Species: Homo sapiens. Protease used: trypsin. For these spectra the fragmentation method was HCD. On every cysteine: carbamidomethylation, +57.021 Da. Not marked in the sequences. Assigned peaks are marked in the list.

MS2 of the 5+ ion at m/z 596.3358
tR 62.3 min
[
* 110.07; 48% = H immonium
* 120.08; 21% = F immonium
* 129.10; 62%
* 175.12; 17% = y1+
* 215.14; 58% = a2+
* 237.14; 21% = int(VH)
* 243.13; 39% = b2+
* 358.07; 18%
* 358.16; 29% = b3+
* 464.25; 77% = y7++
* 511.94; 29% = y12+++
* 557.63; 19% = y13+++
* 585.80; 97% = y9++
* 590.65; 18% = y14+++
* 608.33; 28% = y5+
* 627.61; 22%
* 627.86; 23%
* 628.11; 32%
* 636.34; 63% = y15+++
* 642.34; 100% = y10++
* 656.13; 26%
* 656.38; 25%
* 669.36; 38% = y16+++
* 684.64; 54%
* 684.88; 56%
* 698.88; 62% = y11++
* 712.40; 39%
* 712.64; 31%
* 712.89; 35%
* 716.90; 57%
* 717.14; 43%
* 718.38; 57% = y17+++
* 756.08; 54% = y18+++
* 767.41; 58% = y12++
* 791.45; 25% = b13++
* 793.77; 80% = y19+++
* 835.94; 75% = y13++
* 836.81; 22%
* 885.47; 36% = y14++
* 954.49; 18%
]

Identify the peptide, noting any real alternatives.
LEDLKLLFVHVHHLINEYRPHQAR - 99%

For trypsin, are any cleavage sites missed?
1, on the C-terminal side of K5.

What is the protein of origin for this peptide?
Mediator of RNA polymerase II transcription subunit 7 (MED7, O43513), residues 109 to 132.

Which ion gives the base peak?
m/z 642.34 corresponds to y10++, i.e. the last 10 residues (INEYRPHQAR), charge 2+.

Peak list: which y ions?
y1, y5, y7, y9, y10, y11, y12, y13, y14, y15, y16, y17, y18 and y19.